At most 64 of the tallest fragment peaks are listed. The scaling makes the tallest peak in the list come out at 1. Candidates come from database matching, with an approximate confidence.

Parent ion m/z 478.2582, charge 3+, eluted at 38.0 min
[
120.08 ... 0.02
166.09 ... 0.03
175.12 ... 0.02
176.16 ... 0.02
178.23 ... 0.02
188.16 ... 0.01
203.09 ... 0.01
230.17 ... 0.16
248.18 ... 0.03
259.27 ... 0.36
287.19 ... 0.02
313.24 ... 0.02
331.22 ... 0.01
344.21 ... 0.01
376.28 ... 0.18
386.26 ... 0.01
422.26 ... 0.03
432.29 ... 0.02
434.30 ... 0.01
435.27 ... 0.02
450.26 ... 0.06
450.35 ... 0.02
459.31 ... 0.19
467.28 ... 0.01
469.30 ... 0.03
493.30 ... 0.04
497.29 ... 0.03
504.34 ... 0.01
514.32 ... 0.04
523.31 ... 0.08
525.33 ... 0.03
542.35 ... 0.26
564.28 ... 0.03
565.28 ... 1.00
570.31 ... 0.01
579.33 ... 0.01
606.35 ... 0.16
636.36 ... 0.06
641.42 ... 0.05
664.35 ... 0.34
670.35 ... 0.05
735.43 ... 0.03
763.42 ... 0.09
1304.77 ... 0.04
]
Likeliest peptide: [+229.1629]-GYDVVM[+15.9949]M[+15.9949]K[+229.1629]
Match probability: 0.99
Modified residues: a TMT 6/10/11-plex tag on the N-terminus, oxidation on M6, oxidation on M7 and a TMT 6/10/11-plex tag on K8 | Calculated mass: 1431.7508 Da | Precursor mass error: +1.4 ppm | Bonds covered: 7 of 7 | Stretches of unproven order: none
Peak identities: b3 (565.28); b4 (664.35); y2-CH4SO (459.31); y1 (376.28); y3-CH4SO (606.35); whole tag (230.17); b5 (763.42); y2 (523.31); b2 (450.26); a4 (636.36); y3 (670.35); a5 (735.43); a2 (422.26); b1 (287.19)

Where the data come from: The sample was sourced from Bacillus subtilis PY79. Recorded for this sample: strain: PY79; material: mature spores; extract: high pH reversed-phase peptide fraction; fraction: 4. Peptides were generated by digestion with trypsin. For these measurements the instrument was Orbitrap Fusion.